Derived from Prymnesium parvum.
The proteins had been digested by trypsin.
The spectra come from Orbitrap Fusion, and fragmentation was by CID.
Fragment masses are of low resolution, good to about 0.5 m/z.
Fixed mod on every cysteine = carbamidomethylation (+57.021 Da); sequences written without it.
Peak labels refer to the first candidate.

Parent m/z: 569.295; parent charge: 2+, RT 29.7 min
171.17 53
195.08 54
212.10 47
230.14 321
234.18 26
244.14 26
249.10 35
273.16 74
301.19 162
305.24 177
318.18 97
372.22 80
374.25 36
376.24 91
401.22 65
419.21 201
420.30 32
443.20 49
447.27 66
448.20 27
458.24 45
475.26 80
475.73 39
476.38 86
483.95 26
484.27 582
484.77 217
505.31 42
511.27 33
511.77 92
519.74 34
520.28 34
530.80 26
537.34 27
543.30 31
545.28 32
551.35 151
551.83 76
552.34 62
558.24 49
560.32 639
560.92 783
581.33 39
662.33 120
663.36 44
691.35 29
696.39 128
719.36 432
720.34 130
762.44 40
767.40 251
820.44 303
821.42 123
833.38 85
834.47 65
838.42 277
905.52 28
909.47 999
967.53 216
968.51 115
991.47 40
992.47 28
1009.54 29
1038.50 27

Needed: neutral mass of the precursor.
1136.575 Da, which is the difference m/z − 1.00728 multiplied by 2.

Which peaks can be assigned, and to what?
b2 at 171.17 | y2-H2O at 230.14 | b3-NH3 at 301.19 | y3 at 305.24 | b3 at 318.18 | y4 at 376.24 | b4-H2O at 401.22 | b4 at 419.21 | b4 M+1 at 420.30 | y5 at 447.27 | b5-H2O at 458.24 | y10-H2O^2+ at 475.26 | b5 at 476.38 | y10^2+ at 484.27 | y11^2+ at 519.74 | b6-H2O at 545.28 | y6-NH3 at 558.24 | p-H2O^2+ at 560.32 | y7 at 662.33 | b7 at 691.35 | y8 at 719.36 | y8 M+1 at 720.34 | b8 at 762.44 | y9 at 820.44 | y9 M+1 at 821.42 | b9 at 833.38 | y10 at 967.53 | y10 M+1 at 968.51 | b11 at 991.47 | b11 M+1 at 992.47 | y11 at 1038.50

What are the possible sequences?
VAFTGSQAAGTK, 99%

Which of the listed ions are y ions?
y3, y4, y5, y7, y8, y9, y10 and y11.

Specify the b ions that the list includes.
b2, b3, b4, b5, b7, b8, b9 and b11.

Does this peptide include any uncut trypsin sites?
No missed cleavages.

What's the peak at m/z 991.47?
m/z 991.47 is due to b11, that is, the first 11 residues (VAFTGSQAAGT), charge 1+.